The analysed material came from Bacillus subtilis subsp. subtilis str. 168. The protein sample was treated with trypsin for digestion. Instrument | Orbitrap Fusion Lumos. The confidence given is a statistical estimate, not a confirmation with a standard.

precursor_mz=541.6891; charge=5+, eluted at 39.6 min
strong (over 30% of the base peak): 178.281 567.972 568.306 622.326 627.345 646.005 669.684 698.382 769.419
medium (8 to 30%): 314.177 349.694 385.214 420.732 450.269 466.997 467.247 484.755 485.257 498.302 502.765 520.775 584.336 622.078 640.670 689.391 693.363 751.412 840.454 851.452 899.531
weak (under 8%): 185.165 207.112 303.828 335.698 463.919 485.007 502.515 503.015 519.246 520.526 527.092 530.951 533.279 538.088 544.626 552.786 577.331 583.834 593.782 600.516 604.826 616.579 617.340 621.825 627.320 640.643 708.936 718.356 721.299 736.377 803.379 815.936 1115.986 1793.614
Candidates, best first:
- DRLLEAAAYAELHSQHPIAESVRK: 0.99
Modified residues: none
Chemical formula: C118H190N36O37
Precursor mass error: -0.1 ppm
Backbone bonds with an ion: 12 of 23
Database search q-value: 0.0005
Protein: Cadmium, zinc and cobalt-transporting ATPase (cadA, O32219)
Residues: 425-448
Measured neutral mass: 2703.409 Da
Peak annotations:
314.177 → b5^2
349.694 → b6^2
385.214 → b3
420.732 → b8^2
450.269 → y8^2
485.257 → b13^3
498.302 → b4
538.088 → p-18^5
567.972 → y15^3
568.306 → y15^3+i
617.340 → y11-18^2
622.326 → y16^3
627.345 → b5
646.005 → y17^3
669.684 → y18^3
689.391 → y6
693.363 → y19^3
698.382 → b6
736.377 → y20^3
751.412 → y13^2
769.419 → b7
815.936 → y14^2
840.454 → b8
851.452 → y15^2
899.531 → y8